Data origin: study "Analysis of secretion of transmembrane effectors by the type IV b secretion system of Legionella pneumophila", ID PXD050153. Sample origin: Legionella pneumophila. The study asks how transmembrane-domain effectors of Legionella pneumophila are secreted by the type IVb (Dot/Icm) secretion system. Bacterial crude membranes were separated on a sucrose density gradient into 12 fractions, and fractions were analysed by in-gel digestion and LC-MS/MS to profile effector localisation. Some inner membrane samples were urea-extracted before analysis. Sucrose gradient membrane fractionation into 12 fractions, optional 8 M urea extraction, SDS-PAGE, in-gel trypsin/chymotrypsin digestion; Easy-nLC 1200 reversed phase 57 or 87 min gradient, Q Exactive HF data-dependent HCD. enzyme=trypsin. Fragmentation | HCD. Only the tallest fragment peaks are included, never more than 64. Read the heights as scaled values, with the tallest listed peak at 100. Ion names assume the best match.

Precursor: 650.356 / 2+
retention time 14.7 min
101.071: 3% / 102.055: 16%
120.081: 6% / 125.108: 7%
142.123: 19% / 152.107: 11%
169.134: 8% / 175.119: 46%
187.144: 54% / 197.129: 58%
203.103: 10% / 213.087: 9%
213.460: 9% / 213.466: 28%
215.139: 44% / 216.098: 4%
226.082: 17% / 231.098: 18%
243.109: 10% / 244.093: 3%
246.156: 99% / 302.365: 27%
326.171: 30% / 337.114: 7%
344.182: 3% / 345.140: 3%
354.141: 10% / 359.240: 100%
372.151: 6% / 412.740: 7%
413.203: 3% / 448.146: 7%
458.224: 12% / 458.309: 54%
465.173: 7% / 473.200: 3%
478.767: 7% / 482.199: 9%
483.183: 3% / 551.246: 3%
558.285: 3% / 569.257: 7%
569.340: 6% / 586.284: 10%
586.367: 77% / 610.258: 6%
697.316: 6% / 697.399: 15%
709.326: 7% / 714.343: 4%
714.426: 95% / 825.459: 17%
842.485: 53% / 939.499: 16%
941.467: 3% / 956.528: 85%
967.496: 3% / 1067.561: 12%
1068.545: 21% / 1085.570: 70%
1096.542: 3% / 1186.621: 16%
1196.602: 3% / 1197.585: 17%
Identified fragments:
359.240 → y3
246.156 → y2
714.426 → y6
956.528 → y8
586.367 → y5
1085.570 → y9
197.129 → b2-H2O
458.309 → y4
187.144 → a2
842.485 → y7
175.119 → y1
215.139 → b2
326.171 → b3-H2O
1068.545 → y9-NH3
231.098 → internal TE
825.459 → y7-NH3
226.082 → internal EN-H2O
102.055 → E immonium
939.499 → y8-NH3
1186.621 → y10
697.399 → y6-NH3
458.224 → b4
1067.561 → y9-H2O
203.103 → internal TE-CO
586.284 → b5
354.141 → internal ENQ-H2O
243.109 → internal NQ
213.087 → internal TE-H2O
478.767 → y8^2+
569.257 → b5-NH3
569.340 → y5-NH3
372.151 → internal ENQ
697.316 → b6-NH3
714.343 → b6
216.098 → internal EN-CO
473.200 → internal TENQ
101.071 → Q immonium
345.140 → internal TEN
244.093 → internal EN
344.182 → b3
558.285 → a5
941.467 → b8
Peptide call: LTENQQQVIAR (0.99)
Mods: none | Elemental formula: C54H94N18O19 | Calculated mass: 1298.6943 Da | Matched intensity: 85%